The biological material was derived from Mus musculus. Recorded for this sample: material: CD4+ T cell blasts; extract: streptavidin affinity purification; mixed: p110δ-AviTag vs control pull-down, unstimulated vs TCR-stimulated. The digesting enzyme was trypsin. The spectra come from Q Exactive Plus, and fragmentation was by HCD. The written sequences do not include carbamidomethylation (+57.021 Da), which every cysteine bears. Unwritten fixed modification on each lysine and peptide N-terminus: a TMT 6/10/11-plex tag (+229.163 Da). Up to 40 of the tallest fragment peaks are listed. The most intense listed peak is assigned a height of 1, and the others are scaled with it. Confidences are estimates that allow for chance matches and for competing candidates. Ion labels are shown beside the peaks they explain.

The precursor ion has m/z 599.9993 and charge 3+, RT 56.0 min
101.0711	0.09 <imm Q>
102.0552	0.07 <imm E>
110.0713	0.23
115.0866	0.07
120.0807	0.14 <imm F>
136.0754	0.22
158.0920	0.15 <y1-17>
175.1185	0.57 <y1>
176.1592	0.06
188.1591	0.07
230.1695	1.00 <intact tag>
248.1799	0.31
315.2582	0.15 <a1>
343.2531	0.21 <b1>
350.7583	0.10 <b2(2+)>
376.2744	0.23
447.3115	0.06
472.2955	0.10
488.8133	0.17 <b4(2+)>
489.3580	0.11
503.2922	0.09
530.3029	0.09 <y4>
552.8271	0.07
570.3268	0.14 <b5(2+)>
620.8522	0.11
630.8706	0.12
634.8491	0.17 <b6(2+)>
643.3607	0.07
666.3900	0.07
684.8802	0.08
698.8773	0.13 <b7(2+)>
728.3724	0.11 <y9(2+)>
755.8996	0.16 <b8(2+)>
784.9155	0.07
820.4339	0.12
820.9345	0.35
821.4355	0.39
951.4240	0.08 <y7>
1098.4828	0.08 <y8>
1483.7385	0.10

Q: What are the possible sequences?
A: IKFEM[Dioxidation]EQNLR (confidence 90%)

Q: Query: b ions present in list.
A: b1, b2, b4, b5, b6, b7 and b8.

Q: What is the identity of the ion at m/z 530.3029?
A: The ion observed at m/z 530.3029 is y4. It represents the last 4 residues (QNLR), charge 1+.

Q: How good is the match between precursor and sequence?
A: The m/z calculates to 600.0026, so the error is -5.5 ppm.